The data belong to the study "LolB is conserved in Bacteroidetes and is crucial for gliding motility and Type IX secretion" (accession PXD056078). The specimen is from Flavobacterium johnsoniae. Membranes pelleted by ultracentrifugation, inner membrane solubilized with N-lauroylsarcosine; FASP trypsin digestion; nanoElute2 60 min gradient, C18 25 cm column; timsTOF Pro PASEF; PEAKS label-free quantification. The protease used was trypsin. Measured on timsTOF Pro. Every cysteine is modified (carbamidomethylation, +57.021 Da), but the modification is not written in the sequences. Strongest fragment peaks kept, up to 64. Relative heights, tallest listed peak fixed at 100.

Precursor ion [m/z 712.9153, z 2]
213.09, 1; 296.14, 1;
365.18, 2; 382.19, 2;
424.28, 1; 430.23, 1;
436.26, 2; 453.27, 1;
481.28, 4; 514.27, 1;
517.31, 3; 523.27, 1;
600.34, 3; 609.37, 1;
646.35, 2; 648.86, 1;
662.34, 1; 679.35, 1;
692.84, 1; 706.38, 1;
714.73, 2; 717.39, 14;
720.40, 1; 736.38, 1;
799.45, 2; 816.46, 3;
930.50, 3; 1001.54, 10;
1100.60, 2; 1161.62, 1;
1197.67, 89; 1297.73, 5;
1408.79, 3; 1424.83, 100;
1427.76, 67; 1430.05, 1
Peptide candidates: {"KVPVANVAEALTGR": "almost certain, 99%"}
PTMs: none
Chemical formula: C62H109N19O19
Precursor error: +0.9 ppm
Explained intensity: 69%
Bond coverage: 9 of 13
From protein: TonB-linked outer membrane protein, SusC/RagA family (SAMN05444388_103166, A0A1M5KPX7)
Taxon: Flavobacterium johnsoniae
Observed mass: 1423.816 Da
Labelled peaks: 481.28 -> b10-H2O 2+; 517.31 -> y5; 609.37 -> b6; 646.35 -> y6; 648.86 -> y13 2+; 717.39 -> y7; 816.46 -> y8; 930.50 -> y9; 1001.54 -> y10; 1100.60 -> y11; 1197.67 -> y12; 1424.83 -> p